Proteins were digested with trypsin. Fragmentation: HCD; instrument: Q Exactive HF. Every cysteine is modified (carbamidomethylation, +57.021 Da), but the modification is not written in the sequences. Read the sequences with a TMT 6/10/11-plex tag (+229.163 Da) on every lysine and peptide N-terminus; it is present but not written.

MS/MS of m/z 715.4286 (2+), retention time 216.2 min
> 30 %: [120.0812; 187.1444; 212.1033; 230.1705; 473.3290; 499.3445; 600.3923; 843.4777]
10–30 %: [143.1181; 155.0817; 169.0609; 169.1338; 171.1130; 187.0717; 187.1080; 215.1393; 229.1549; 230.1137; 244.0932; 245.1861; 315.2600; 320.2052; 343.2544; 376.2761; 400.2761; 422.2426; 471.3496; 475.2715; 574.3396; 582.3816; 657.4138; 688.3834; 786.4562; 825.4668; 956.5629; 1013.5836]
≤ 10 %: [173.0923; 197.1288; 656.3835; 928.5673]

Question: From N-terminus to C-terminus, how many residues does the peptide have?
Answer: Residues: 13.

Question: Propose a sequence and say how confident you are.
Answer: LGVTGEGLGATIL
Conf.: 99%

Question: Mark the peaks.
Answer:
245.1861 y2 +IL
343.2544 b1 +L
400.2761 b2 +G
499.3445 b3 +V
600.3923 b4 +T
657.4138 b5 +G
786.4562 b6 +E
843.4777 b7 +G
956.5629 b8 +L
1013.5836 b9 +G
582.3816 b4-H2O
825.4668 b7-H2O
315.2600 a1
471.3496 a3
928.5673 a8
212.1033 internal GAT-H2O
230.1137 internal GAT
244.0932 internal GEG
230.1705 whole tag

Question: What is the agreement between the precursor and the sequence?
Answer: Theoretical m/z = 715.4268, thus error = +2.5 ppm.

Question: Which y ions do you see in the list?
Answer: y2.

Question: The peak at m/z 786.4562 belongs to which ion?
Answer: The annotation at m/z 786.4562 is b6, which stands for the first 6 residues (LGVTGE), charge 1+.